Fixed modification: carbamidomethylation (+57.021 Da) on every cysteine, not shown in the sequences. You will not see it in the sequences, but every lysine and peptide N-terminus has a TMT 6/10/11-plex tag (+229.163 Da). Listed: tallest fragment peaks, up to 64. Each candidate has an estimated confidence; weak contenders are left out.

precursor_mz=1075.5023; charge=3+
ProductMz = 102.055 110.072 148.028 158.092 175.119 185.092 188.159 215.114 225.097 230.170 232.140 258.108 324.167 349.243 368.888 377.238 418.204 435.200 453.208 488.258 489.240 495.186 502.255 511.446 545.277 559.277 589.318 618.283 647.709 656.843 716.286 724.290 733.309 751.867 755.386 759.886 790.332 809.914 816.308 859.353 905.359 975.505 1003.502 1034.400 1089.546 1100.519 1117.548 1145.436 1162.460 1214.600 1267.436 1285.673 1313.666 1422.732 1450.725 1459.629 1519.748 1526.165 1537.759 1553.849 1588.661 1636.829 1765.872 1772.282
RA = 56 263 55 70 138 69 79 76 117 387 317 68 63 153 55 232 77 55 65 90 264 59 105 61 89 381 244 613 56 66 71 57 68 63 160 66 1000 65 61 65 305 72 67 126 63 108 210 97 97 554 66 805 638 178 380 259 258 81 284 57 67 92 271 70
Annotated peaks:
| m/z | ion |
|---|---|
| 102.055 | immonium E |
| 110.072 | immonium H |
| 158.092 | y1-17 |
| 175.119 | y1 |
| 185.092 | int PS |
| 215.114 | y2-17 |
| 225.097 | int HS |
| 230.170 | tag ion |
| 232.140 | y2 |
| 258.108 | int QE |
| 324.167 | int VHS |
| 349.243 | a1 |
| 377.238 | b1 |
| 418.204 | y4 |
| 453.208 | int HSVE |
| 489.240 | y5 |
| 502.255 | b6^2 |
| 559.277 | b7^2 |
| 589.318 | b3 |
| 618.283 | y6 |
| 716.286 | y7-17 |
| 733.309 | y7 |
| 790.332 | y8 |
| 809.914 | b12-18^2 |
| 905.359 | y9 |
| 975.505 | a6 |
| 1003.502 | b6 |
| 1034.400 | y10 |
| 1089.546 | a7 |
| 1100.519 | b7-17 |
| 1117.548 | b7 |
| 1145.436 | y11-17 |
| 1162.460 | y11 |
| 1214.600 | b8 |
| 1285.673 | a9 |
| 1313.666 | b9 |
| 1422.732 | a10 |
| 1450.725 | b10 |
| 1459.629 | y14 |
| 1519.748 | b11-18 |
| 1537.759 | b11 |
| 1588.661 | y15 |
| 1636.829 | b12 |
| 1765.872 | b13 |
Suggested sequence: FPDREENPVHSVEPSIQEN(deam)GDEAGEGR [0.99]
Modifications: deamidation on N19
Calculated monoisotopic mass: 3223.4857 Da
Precursor error: -0.2 ppm
Bonds covered: 20 of 26

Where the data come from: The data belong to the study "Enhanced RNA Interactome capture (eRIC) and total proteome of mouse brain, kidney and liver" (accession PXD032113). Sample origin: Mus musculus. Organ cryosections UV-crosslinked (254 nm) or not, lysed, poly(A) RNPs captured on LNA2.T beads and RNase-eluted; SP3 digestion, TMT10plex labelling, high-pH fractionation; nano-LC C18 on Orbitrap Fusion Lumos, positive DDA. Recorded for this sample: strain: C57BL/6J; genotype: wild type. Proteins were digested with trypsin. For these measurements the instrument was Orbitrap Fusion Lumos.